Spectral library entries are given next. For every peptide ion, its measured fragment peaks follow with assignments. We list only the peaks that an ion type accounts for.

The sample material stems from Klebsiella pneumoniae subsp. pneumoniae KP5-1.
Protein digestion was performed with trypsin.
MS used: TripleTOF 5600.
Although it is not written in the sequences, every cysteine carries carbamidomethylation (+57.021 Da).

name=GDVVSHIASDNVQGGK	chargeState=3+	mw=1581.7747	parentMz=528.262
m/e  Rel. Int.  ion
244.131  55  a3
261.163  66  y3
272.125  174  b3
285.160  131  int(VQG)
324.171  55  int(VSH)
371.193  188  b4
389.216  55  y4
471.268  55  y5-NH3
488.279  149  y5
522.599  78  parent-NH3(3+)
563.276  67  y11(2+)
595.288  66  b6
597.796  58  b12(2+)
598.285  92  y12-NH3(2+)
602.337  55  y6
606.798  338  y12(2+)
708.345  45  b7
717.350  67  y7
779.407  45  b8
804.373  306  y8
858.398  66  y9-NH3
875.409  228  y9
971.461  33  y10-NH3
988.480  100  y10
1077.507  56  b11-H2O
1095.493  55  b11
1294.639  108  y13-NH3
1311.667  999  y13
1392.730  105  y14-H2O
1410.748  447  y14
$$$$
Match probability: 99%